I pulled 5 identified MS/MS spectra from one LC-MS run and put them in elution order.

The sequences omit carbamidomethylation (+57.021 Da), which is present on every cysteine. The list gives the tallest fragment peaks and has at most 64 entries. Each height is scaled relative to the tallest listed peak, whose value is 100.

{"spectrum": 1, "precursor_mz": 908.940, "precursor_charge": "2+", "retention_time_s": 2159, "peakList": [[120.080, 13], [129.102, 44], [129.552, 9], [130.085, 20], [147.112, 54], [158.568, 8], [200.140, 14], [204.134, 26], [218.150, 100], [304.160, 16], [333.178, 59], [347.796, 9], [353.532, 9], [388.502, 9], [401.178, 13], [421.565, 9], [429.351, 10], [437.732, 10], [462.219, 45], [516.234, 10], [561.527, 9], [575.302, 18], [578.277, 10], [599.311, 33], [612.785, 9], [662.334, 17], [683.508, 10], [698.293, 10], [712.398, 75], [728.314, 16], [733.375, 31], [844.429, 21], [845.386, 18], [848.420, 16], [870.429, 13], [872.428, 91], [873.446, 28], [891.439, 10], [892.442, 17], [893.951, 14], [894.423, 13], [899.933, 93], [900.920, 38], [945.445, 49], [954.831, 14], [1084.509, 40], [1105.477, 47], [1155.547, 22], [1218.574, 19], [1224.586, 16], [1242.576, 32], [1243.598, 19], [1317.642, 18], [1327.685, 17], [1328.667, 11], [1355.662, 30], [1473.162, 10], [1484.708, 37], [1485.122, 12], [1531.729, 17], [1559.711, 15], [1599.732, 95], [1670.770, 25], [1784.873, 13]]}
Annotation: {"y1-H2O": 129.102, "y1-NH3": 130.085, "y1": 147.112, "y2-H2O": 200.140, "y2": 218.150, "y3": 333.178, "b3": 401.178, "y4": 462.219, "y5": 575.302, "b10^2+": 578.277, "b5": 599.311, "b11-H2O^2+": 612.785, "y6": 662.334, "b6": 712.398, "y7": 733.375, "a7": 844.429, "b7": 872.428, "parent-H2O^2+": 899.933, "y9": 945.445, "b9": 1084.509, "y10": 1105.477, "b10": 1155.547, "y11": 1218.574, "b11": 1242.576, "y12": 1317.642, "b12": 1355.662, "b13": 1484.708, "y14": 1531.729, "b14": 1599.732, "b15": 1670.770}
Likeliest peptide: [Acetyl]-SRDVVICPDASLEDAK [0.99]
Explained intensity: 71%
Stretches of unproven order: S1-R2, P8-D9

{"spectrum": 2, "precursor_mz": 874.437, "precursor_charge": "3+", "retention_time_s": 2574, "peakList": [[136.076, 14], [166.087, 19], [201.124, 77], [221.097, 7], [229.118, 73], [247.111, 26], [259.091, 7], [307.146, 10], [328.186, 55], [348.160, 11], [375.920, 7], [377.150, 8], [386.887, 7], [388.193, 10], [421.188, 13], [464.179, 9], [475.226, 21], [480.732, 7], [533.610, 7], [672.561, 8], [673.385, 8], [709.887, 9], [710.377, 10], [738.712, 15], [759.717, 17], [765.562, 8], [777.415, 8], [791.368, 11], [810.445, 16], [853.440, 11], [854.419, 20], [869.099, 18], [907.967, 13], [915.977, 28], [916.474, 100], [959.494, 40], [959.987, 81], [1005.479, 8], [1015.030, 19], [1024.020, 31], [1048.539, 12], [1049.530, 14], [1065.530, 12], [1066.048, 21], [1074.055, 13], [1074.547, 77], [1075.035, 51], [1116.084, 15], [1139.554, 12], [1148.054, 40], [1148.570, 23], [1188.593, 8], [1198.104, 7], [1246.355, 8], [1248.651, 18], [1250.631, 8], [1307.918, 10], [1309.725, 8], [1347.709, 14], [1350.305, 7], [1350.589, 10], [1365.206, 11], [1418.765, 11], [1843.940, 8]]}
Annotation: {"a2": 201.124, "b2": 229.118, "y2": 307.146, "b3": 328.186, "int VM[Oxidation]T": 348.160, "int M[Oxidation]TQ": 377.150, "y3": 421.188, "b4": 475.226, "y13^2+": 709.887, "b7": 791.368, "y17^2+": 915.977, "y18^2+": 959.494, "y19-NH3^2+": 1015.030, "y9": 1048.539, "y20-NH3^2+": 1065.530, "y20^2+": 1074.055, "y22-NH3^2+": 1188.593, "y11": 1248.651, "y12": 1347.709, "y13": 1418.765}
Likeliest peptide: DIVM[Oxidation]TQSPDSLAVSLGERATINCK [0.90]
Explained intensity: 36%
Stretches of unproven order: D1-I2, T5-Q6, P8-L11, S14-L15, G16-I21, C23-K24

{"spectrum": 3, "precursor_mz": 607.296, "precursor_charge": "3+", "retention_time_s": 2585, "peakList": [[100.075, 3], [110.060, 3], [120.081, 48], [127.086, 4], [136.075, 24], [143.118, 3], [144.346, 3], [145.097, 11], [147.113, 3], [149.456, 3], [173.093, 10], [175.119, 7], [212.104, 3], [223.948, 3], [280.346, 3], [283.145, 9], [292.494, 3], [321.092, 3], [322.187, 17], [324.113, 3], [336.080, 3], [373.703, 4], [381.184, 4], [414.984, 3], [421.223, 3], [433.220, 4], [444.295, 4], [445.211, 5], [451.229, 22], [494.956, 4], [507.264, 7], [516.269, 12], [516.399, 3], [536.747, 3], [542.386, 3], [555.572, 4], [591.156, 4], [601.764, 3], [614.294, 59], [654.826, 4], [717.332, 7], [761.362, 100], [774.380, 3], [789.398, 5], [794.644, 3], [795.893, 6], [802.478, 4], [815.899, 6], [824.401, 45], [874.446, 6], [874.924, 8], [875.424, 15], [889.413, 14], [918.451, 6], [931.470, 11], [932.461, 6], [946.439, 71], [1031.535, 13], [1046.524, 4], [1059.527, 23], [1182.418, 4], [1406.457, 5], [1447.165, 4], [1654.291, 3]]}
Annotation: {"imm F": 120.081, "imm Y": 136.075, "a2": 145.097, "b2": 173.093, "y1": 175.119, "b3-H2O": 212.104, "y2": 322.187, "y5^2+": 381.184, "y3-H2O": 433.220, "b8^2+": 445.211, "y3": 451.229, "y4": 614.294, "int PRQYDG": 717.332, "y5": 761.362, "y12^2+": 795.893, "y13^2+": 824.401, "y6": 874.446, "y14^2+": 874.924, "y14^2+ iso1": 875.424, "b8": 889.413, "y7": 931.470, "b9": 946.439, "b10": 1059.527}
Likeliest peptide: ATGPRQYDGIFYEFR [0.99]
Explained intensity: 75%
Stretches of unproven order: P4-D8

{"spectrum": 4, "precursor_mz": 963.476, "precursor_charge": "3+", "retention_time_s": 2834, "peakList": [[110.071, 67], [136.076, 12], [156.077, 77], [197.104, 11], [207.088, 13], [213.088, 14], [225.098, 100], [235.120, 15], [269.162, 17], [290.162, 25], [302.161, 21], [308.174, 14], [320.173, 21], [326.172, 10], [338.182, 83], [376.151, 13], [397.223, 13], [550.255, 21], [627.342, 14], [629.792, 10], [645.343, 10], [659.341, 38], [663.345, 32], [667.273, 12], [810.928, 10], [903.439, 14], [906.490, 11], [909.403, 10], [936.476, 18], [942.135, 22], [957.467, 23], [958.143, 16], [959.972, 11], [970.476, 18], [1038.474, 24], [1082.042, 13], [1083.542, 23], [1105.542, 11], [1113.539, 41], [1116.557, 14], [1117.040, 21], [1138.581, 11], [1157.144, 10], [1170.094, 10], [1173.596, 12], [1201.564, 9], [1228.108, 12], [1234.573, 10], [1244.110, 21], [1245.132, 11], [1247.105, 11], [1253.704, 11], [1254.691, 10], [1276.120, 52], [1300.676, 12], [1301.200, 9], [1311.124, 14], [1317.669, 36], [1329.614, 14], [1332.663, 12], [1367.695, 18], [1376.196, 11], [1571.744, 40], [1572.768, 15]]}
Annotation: {"imm H": 110.071, "imm Y": 136.076, "y1": 156.077, "a2": 197.104, "b2-H2O": 207.088, "int PD": 213.088, "b2": 225.098, "int PH": 235.120, "y2": 269.162, "b3-H2O": 320.173, "int LPD": 326.172, "b3": 338.182, "int PYD": 376.151, "y3": 397.223, "b5": 550.255, "y11-CH4SO^2+": 627.342, "b11^2+": 629.792, "b6-H2O": 645.343, "y11^2+": 659.341, "b6": 663.345, "int PYDYGA": 667.273, "b16^2+": 903.439, "parent-CH4SO^3+": 942.135, "parent-H2O^3+": 957.467, "b17^2+": 959.972, "y8": 970.476, "b9": 1038.474, "y19^2+": 1113.539, "b20^2+": 1116.557, "y20^2+": 1170.094, "b10": 1201.564, "y22^2+": 1276.120, "y11": 1317.669, "b12": 1329.614, "y23^2+": 1332.663, "y24^2+": 1376.196, "b14": 1571.744}
Likeliest peptide: HSLPDLPYDYGALEPHINAQIM[Oxidation]QLH [0.99]
Explained intensity: 71%
Stretches of unproven order: P4-D5, P7-D9, L13-E14, P15-H16, N18-Q20, I21-M22

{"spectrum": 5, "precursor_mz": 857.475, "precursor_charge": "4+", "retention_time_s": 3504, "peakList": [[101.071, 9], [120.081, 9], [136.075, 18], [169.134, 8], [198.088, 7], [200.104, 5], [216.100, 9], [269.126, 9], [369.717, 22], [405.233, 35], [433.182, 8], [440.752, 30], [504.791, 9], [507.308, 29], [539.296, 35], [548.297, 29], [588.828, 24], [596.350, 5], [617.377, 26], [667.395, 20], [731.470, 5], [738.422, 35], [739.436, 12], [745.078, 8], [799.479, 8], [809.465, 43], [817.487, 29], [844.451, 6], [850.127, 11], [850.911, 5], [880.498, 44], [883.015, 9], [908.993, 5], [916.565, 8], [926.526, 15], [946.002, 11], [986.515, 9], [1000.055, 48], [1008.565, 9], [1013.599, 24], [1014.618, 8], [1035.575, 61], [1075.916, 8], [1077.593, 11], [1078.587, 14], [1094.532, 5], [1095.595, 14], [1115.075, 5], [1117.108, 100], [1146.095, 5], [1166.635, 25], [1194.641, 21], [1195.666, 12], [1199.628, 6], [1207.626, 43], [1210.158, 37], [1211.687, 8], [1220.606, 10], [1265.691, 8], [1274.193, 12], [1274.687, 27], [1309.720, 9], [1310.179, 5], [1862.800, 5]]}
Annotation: {"imm Q": 101.071, "imm F": 120.081, "imm Y": 136.075, "int AQ": 200.104, "b8^2+": 369.717, "b9^2+": 405.233, "b10^2+": 440.752, "b11^2+": 504.791, "y10^2+": 507.308, "b12-H2O^2+": 539.296, "b12^2+": 548.297, "b13-H2O^2+": 588.828, "b6": 596.350, "y6": 617.377, "b7": 667.395, "b8": 738.422, "y22^3+": 745.078, "y8-H2O": 799.479, "b9": 809.465, "y8": 817.487, "b10": 880.498, "y18^2+": 883.015, "y9": 916.565, "y19^2+": 926.526, "y20^2+": 1000.055, "b11": 1008.565, "y10": 1013.599, "y21^2+": 1035.575, "b12-H2O": 1077.593, "b12-H2O iso1": 1078.587, "b12": 1095.595, "y22^2+": 1117.108, "y23^2+": 1166.635, "b13": 1194.641, "b25^2+": 1207.626, "y24^2+": 1210.158, "y25-NH3^2+": 1265.691, "y25^2+": 1274.193, "y25^2+ iso1": 1274.687, "y26^2+": 1309.720}
Likeliest peptide: [Acetyl]-ARLAAAAAAAQSVYAFSARPLAGGEPVSLGSLRGK [0.90]
Explained intensity: 84%
Stretches of unproven order: A1-A6, A18-E25, S28-L29, G30-K35

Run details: Sample origin: Homo sapiens. Fragmentation method: HCD.